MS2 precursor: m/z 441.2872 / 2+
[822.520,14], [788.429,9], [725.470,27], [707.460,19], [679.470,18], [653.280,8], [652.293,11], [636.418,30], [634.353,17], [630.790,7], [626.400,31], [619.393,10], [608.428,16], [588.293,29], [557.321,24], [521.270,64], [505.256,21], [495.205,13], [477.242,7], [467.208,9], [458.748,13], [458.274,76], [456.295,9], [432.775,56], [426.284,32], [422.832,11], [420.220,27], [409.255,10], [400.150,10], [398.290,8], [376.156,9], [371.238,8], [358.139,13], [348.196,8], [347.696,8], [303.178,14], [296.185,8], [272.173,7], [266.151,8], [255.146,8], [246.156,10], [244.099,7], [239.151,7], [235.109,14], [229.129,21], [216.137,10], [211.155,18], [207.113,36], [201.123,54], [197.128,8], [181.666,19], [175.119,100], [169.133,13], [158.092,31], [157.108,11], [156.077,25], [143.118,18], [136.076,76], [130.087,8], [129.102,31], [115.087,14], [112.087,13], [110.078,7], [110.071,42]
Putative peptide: RVVAPLAR
ID confidence: 0.99
Modifications: none; Error: -0.9 ppm; Cleavages seen: 5 of 7; Precursor neutral mass: 880.560 Da; Order not fixed by the main ion series: V3-A4, P5-L6
Peak identities:
| m/z | ion |
|---|---|
| 175.119 | y1 |
| 246.156 | y2 |
| 456.295 | y4 |
| 626.400 | y6 |
| 725.470 | y7 |
| 426.284 | b4 |
| 636.418 | b6 |
| 707.460 | b7 |
| 157.108 | y1-H2O |
| 158.092 | y1-NH3 |
| 229.129 | y2-NH3 |
| 239.151 | b2-NH3 |
| 409.255 | b4-NH3 |
| 619.393 | b6-NH3 |
| 398.290 | a4 |
| 608.428 | a6 |
| 432.775 | prec-NH3^2 |
| 112.087 | Imm-R-NH3 |

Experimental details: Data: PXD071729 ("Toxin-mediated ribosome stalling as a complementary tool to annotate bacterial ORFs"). Derived from Mycobacterium tuberculosis H37Rv. Peptides were produced with trypsin as the protease. The peptides were measured on Orbitrap Eclipse.